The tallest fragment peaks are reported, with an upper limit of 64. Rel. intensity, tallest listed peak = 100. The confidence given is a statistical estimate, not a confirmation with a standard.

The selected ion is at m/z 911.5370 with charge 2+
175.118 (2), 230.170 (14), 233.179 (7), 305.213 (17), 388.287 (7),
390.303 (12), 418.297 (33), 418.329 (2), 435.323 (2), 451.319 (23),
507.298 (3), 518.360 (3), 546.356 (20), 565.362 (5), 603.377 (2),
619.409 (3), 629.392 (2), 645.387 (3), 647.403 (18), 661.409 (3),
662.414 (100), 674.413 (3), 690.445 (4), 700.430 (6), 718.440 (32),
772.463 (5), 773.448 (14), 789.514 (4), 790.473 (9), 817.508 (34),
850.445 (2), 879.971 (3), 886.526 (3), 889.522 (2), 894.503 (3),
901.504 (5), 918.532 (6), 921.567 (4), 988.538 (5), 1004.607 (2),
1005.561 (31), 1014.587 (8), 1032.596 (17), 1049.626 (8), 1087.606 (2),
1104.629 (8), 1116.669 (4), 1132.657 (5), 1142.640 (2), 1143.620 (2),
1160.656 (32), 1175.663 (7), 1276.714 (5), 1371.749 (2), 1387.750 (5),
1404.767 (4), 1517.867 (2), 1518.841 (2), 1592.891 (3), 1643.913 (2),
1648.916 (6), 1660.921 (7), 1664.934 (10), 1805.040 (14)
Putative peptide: (tmtpro)-LQTAVSQQPNK(tmtpro)
Estimated confidence: confident
Could also be: none found
Intensity explained: 81% | From protein: Kinectin (Ktn1, Q61595) | Protein's organism: Mus musculus | Observed mass: 1821.059 Da | Order not fixed by the main ion series: none
Marked peaks:
662.414,y3
817.508,b5
418.297,b1
1160.656,b8
718.440,b4
1005.561,y6
451.319,y1
546.356,b2
647.403,b3
305.213,intact tag
1032.596,b7
773.448,y4-NH3
390.303,a1
790.473,y4
1014.587,b7-H2O
1104.629,y7
1175.663,y8
918.532,y5
700.430,b4-H2O
772.463,y4-H2O
1132.657,a8
1276.714,y9
901.504,y5-NH3
1387.750,y10-NH3
565.362,y2
988.538,y6-NH3
1404.767,y10
690.445,a4
789.514,a5
619.409,a3
886.526,b6-H2O
518.360,a2
645.387,y3-NH3
1143.620,b8-NH3
1371.749,b10
629.392,b3-H2O
1004.607,a7
1142.640,b8-H2O
1087.606,y7-NH3

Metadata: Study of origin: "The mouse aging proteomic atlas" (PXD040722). The material is from Mus musculus. Sample conditions: strain: C57BL/6J; genotype: wild type; mixed in run: ages 6, 15, 24 and 30 months. The protease used was trypsin. Recorded on Orbitrap Fusion Lumos.